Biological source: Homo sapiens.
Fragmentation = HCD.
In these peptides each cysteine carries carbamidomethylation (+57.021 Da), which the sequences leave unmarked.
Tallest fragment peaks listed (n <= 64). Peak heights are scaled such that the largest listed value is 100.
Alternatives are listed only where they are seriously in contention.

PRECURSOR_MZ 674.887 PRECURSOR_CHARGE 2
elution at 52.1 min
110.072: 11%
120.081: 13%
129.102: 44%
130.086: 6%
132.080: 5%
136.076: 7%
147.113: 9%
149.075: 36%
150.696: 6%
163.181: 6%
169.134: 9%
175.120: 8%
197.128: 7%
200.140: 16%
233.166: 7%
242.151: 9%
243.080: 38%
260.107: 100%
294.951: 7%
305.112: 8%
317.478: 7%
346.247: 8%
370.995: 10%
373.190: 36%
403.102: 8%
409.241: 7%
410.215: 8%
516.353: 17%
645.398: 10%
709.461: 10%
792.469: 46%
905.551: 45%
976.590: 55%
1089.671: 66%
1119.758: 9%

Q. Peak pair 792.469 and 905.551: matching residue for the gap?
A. Difference 113.082, in line with leucine or isoleucine (L/I) (residue mass 113.084).

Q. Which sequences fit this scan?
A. MQLALFQ[Deamidated]GIAKK
Conf.: 0.99

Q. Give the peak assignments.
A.
m/z 120.081: imm. F
m/z 129.102: y1-H2O
m/z 130.086: y1-NH3
m/z 147.113: y1
m/z 200.140: internal AK
m/z 242.151: internal QL
m/z 243.080: b2-NH3
m/z 260.107: b2
m/z 346.247: y3
m/z 373.190: b3
m/z 516.353: y5
m/z 645.398: y6
m/z 792.469: y7
m/z 905.551: y8
m/z 976.590: y9
m/z 1089.671: y10

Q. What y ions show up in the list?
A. y1, y3, y5, y6, y7, y8, y9 and y10.

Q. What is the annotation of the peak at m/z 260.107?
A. Ion: b2. m/z: 260.107. Corresponds to the first 2 residues (MQ), charge 1+.